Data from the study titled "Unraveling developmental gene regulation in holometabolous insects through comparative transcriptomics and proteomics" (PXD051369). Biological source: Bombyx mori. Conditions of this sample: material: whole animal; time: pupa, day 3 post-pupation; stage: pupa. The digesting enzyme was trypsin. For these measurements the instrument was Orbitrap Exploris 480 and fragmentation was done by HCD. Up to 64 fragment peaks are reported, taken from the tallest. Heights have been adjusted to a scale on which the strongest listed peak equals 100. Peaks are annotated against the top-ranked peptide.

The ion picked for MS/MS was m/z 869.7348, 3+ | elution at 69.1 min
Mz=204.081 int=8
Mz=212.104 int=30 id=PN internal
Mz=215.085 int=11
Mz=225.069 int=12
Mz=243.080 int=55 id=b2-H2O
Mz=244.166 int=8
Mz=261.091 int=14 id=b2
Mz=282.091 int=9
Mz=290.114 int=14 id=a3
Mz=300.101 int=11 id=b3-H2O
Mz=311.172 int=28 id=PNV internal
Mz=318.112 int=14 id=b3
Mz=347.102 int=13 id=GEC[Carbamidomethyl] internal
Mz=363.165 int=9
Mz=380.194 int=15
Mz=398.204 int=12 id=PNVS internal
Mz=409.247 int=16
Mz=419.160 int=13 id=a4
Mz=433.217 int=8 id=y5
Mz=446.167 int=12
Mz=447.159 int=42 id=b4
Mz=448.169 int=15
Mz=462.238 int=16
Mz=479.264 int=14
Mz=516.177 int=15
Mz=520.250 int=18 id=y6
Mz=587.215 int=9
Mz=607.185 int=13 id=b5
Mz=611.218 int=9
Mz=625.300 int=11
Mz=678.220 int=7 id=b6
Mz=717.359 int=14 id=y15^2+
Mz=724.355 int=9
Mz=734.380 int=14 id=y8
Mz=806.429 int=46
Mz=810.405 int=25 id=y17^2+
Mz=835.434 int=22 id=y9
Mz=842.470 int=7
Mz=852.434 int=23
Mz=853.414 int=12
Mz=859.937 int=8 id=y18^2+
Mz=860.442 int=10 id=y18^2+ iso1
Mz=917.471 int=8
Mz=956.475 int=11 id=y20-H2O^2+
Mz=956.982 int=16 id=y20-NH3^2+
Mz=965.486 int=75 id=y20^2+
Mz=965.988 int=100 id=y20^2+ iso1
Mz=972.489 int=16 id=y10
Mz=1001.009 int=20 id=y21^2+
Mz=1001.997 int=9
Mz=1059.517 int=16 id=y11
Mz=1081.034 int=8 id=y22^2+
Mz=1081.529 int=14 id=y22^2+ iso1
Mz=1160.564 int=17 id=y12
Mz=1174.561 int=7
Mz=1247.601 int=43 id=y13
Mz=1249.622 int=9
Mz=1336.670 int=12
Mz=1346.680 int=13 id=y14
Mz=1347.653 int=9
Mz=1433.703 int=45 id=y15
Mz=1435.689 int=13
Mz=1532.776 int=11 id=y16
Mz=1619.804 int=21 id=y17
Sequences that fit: {"[Acetyl]-MSGEC[Carbamidomethyl]APNVSVSVSTSHTTISGGGSR": "90%"}
Mods: acetylation on the N-terminus and carbamidomethylation on C5 | Elemental formula: C103H171N33O42S2 | Precursor error: +4.8 ppm | Matched intensity: 70% | Bonds covered: 18 of 25 | Species: Homo sapiens | Order not fixed by the main ion series: M1-S2, P7-N8, T19-I20, G22-R26